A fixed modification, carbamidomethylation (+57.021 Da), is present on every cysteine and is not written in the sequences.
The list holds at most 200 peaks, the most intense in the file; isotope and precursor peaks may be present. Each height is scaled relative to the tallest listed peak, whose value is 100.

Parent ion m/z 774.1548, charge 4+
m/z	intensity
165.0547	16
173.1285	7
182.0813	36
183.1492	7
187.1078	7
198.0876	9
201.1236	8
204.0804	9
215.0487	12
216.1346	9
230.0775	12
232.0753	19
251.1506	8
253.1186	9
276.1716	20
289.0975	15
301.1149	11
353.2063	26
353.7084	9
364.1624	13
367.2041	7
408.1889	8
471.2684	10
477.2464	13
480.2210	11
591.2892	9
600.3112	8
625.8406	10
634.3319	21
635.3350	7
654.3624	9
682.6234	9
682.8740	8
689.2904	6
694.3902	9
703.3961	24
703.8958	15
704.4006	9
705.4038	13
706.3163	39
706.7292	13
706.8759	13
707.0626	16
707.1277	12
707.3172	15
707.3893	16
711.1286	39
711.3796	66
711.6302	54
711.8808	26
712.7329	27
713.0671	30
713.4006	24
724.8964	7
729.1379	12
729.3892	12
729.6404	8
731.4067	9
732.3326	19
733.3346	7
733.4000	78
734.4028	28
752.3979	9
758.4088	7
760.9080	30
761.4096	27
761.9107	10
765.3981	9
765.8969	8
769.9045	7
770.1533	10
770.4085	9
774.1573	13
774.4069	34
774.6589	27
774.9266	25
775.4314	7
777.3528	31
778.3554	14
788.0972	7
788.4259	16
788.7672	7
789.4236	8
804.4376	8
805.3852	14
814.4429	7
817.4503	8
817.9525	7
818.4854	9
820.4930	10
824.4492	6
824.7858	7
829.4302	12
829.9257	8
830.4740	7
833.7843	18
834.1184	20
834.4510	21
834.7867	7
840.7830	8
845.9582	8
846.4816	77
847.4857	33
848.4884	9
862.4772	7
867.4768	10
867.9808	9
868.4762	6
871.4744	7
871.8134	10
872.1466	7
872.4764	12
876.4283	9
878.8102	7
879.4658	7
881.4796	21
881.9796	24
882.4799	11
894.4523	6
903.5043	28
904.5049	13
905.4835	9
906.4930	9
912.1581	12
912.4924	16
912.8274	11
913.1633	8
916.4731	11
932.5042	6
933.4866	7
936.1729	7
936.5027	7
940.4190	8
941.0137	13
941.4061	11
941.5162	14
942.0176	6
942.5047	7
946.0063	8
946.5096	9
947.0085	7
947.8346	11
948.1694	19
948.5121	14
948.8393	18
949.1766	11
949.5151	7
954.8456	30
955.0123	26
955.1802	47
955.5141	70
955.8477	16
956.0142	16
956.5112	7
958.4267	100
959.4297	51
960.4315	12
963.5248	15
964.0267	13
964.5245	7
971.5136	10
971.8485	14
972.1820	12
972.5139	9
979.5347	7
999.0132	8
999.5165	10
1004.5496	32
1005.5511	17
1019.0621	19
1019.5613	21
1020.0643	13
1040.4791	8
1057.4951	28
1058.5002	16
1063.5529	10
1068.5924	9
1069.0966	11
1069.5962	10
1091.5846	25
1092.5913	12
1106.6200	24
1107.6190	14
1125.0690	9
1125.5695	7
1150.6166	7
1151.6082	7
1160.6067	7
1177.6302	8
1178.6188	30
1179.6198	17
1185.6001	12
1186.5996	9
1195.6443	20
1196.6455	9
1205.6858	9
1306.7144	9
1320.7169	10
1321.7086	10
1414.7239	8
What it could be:
#1 ACGATIVNRTEELTEKDVGTGAGLFEVKK, highly likely
Formula: C132H221N37O46S; Calculated mass: 3092.5812 Da; Explained intensity: 13%; Backbone bonds with an ion: 8 of 28; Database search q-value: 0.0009; Protein match: T-complex protein 1 subunit gamma (CCT3, P48605); Position in protein: 328-356; Taxon: Drosophila melanogaster; Measured neutral mass: 3092.590 Da
Ions assigned: 820.4930 (y7+), 1106.6200 (y11+), 1205.6858 (y12+), 1320.7169 (y13+), 840.7830 (y23+++), 912.1581 (y25+++), 954.8456 (y27+++), 232.0753 (b2+), 289.0975 (b3+), 204.0804 (a2+), 774.1573 (precursor++++), 774.4069 (precursor++++ isotope), 774.6589 (precursor++++ 2nd isotope), 912.4924 (y25+++ isotope), 912.8274 (y25+++ 2nd isotope), 913.1633 (y25+++ 3rd isotope), 955.1802 (y27+++ isotope), 955.5141 (y27+++ 2nd isotope), 955.8477 (y27+++ 3rd isotope), 1107.6190 (y11+ isotope)

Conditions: The origin of the sample is Drosophila melanogaster. Recorded for this sample: material: ovary; genotype: transgenic Zucchini-TurboID; treatment: bait: Zucchini-TurboID; extract: streptavidin-enriched biotinylated peptides. The peptides come from proteins digested with trypsin. Fragmentation was carried out by HCD, with Orbitrap Eclipse as the instrument.